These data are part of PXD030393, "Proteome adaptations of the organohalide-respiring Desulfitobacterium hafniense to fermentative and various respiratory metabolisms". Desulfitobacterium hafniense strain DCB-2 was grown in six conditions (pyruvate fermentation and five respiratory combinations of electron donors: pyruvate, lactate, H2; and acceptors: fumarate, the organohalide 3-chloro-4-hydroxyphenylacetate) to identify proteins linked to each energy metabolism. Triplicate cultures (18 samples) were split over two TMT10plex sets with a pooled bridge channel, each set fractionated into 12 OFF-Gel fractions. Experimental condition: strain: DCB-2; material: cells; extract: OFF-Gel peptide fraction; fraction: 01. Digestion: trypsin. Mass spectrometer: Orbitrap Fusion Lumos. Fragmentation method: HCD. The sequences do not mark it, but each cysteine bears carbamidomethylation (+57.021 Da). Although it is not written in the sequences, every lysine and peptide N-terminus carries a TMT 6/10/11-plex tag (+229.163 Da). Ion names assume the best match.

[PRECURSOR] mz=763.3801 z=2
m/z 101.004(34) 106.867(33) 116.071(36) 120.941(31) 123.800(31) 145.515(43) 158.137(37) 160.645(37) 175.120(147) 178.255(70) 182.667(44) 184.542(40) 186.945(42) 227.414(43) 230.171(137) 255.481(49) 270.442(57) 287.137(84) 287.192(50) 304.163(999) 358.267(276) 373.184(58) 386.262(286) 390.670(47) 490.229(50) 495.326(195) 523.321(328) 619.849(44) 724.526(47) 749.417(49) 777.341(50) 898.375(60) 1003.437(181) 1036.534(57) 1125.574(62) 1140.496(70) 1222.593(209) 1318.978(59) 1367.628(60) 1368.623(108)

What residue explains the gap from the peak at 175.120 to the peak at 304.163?
The residue mass of glutamate (E) is 129.043, which matches the gap of 129.043.

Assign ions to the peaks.
175.120 (y1 +R), 304.163 (y2 +E), 490.229 (y4 +AD), 777.341 (y7 +TGE), 1003.437 (y9 +PE), 1140.496 (y10 +H), 287.192 (b1 +G), 386.262 (b2 +V), 523.321 (b3 +H), 749.417 (b5 +PE), 1036.534 (b8 +TGE), 1222.593 (b10 +AD), 287.137 (y2-NH3), 358.267 (a2), 495.326 (a3), 230.171 (intact tag)

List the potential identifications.
GVHPETGEADER, 0.99